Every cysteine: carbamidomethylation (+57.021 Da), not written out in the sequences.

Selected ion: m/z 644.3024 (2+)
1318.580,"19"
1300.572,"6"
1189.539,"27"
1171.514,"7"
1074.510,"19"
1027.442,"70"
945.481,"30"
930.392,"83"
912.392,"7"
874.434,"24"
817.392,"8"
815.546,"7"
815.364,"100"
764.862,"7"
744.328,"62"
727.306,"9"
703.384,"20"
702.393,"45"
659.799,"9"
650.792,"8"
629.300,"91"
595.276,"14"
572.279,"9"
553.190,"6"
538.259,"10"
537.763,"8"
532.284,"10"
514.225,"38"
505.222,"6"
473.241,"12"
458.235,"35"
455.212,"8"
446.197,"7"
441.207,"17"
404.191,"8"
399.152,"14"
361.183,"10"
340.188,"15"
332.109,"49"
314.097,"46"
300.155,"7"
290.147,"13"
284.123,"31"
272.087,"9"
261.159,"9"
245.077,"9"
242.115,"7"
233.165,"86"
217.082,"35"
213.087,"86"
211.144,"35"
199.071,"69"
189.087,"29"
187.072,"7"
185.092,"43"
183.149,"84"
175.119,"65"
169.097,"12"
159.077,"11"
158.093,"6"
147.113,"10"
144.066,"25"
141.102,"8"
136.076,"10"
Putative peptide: FIPDAN(+0.98)GNPGER
Match confidence: 99%
Alternatives: n/a
Modified residues: deamidation on N6
Chemical formula: C55H82N16O20
Precursor error: +0.9 ppm
Bond coverage: 9 of 11
Precursor neutral mass: 1286.590 Da
Residues the ladder does not order: F1-I2, G10-E11
Identified fragments: 158.09 y1-NH3; 159.08 DA-CO internal; 175.12 y1; 183.15 IP-CO internal; 185.09 PD-CO internal; 187.07 DA internal; 211.14 IP internal; 213.09 PD internal; 233.17 a2; 261.16 b2; 284.12 PDA internal; 361.18 y3; 399.15 PDAN(+0.98) internal; 441.21 y4-NH3; 458.24 y4; 473.24 b4; 505.22 y10-H2O^2; 514.23 y10^2; 572.28 y5; 629.30 y6; 727.31 y7-NH3; 744.33 y7; 815.36 y8; 930.39 y9; 1027.44 y10

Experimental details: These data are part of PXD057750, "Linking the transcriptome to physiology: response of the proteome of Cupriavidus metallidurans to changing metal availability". The analysed material came from Cupriavidus metallidurans CH34. Experimental condition: medium: Tris-buffered mineral salt medium with sodium gluconate. The proteins had been digested by trypsin. Spectra were recorded on Orbitrap Exploris 480 using HCD fragmentation.